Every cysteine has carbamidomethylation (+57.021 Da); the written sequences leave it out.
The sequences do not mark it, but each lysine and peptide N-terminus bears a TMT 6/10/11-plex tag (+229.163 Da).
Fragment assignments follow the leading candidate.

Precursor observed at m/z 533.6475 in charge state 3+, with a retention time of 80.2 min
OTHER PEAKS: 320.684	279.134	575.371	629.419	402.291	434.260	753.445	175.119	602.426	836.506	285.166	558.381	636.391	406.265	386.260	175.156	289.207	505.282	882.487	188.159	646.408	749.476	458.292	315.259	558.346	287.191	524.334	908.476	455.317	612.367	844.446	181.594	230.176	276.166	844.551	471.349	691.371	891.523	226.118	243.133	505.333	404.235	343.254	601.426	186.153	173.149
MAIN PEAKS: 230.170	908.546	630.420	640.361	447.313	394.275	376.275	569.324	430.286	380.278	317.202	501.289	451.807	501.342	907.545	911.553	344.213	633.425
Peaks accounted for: 376.275: y1 | 447.313: y2 | 575.371: y3 | 646.408: y4 | 344.213: b1 | 569.324: b3 | 640.361: b4 | 753.445: b5 | 882.487: b6 | 430.286: y2-NH3 | 558.346: y3-NH3 | 612.367: a4 | 230.170: whole tag
Proposed peptide: NPQALEAAQAK, 99%
Modifications: only the fixed ones
Theoretical neutral mass: 1597.9194 Da
Share of listed intensity explained: 35%
Bonds covered: 9 of 10
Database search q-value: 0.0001
Neutral mass: 1597.921 Da
Order not shown by the fragments: P2-Q3

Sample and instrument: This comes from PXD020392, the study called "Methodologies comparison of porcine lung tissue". The sample material stems from Sus scrofa domesticus. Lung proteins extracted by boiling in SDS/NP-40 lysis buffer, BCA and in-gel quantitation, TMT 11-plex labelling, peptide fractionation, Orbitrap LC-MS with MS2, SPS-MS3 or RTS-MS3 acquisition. Sample conditions: material: lung tissue; tmt mix: control and hydrogen sulfide inhalation lung samples; fraction: fraction 4. Proteins were cut into peptides with trypsin. Instrument = Orbitrap Fusion Lumos; fragmentation = HCD.